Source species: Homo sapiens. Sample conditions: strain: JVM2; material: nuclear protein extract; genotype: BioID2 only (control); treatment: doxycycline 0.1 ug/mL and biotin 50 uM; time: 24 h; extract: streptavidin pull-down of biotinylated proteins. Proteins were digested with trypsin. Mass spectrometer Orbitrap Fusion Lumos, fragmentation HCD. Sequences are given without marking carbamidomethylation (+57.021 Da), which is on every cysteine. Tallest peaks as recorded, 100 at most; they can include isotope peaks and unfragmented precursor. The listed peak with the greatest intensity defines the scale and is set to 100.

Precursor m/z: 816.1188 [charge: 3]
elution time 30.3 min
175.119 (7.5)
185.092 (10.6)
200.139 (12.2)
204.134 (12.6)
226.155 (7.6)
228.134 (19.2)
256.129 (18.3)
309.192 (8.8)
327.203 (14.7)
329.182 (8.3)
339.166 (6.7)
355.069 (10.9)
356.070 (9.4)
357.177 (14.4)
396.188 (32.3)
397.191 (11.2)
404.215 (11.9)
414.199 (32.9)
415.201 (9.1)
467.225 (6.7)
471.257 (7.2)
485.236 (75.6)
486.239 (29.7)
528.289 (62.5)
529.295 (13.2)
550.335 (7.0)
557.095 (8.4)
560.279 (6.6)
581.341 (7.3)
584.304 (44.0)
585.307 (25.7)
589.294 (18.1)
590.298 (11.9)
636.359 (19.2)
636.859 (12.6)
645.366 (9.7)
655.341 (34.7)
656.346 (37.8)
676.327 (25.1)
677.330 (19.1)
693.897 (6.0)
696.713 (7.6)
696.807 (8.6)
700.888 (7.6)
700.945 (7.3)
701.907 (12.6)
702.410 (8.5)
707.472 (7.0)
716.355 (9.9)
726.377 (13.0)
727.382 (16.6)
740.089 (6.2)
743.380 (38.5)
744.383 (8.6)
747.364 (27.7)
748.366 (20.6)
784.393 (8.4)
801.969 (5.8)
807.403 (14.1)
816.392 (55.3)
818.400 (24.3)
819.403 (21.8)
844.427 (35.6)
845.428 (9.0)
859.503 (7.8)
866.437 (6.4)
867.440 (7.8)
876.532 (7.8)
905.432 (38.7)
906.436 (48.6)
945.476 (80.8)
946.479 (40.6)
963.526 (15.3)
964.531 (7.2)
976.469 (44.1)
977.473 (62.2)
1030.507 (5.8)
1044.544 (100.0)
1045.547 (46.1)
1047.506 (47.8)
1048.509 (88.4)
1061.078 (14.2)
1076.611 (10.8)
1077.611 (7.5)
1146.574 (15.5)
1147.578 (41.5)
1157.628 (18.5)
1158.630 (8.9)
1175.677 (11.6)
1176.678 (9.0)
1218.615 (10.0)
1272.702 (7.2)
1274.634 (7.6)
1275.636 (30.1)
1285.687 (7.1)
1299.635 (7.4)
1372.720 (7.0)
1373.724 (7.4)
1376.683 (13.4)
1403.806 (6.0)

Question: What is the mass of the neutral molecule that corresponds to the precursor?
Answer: It comes to 2445.335 Da, via (m/z − 1.00728) × 3.

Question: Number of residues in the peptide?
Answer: It contains 22 residues.

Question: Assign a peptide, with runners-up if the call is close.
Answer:
* QVVPKPINPTSQIVTTSQPQQR (98%)

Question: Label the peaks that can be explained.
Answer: 175.119 = y1 | 200.139 = a2 | 228.134 = b2 | 309.192 = b3-H2O | 327.203 = b3 | 329.182 = int(SQI) | 414.199 = int(PTSQ) | 415.201 = int(PTSQ) isotope | 528.289 = y4 | 529.295 = y4 isotope | 550.335 = int(PKPIN) | 581.341 = b11^2+ | 636.359 = b12-H2O^2+ | 636.859 = b12-H2O^2+ isotope | 645.366 = b12^2+ | 656.346 = y5 | 701.907 = b13^2+ | 702.410 = b13^2+ isotope | 743.380 = y6 | 744.383 = y6 isotope | 801.969 = b15^2+ | 844.427 = y7 | 845.428 = y7 isotope | 859.503 = b8-NH3 | 876.532 = b8 | 945.476 = y8 | 946.479 = y8 isotope | 1044.544 = y9 | 1045.547 = y9 isotope | 1157.628 = y10 | 1158.630 = y10 isotope | 1272.702 = b12-NH3 | 1285.687 = y11 | 1372.720 = y12 | 1373.724 = y12 isotope

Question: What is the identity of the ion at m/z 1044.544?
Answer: The signal at m/z 1044.544 corresponds to y9, namely the last 9 residues (VTTSQPQQR), charge 1+.

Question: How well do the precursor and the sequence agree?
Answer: Calculated m/z 816.1186 implies an error of +0.2 ppm.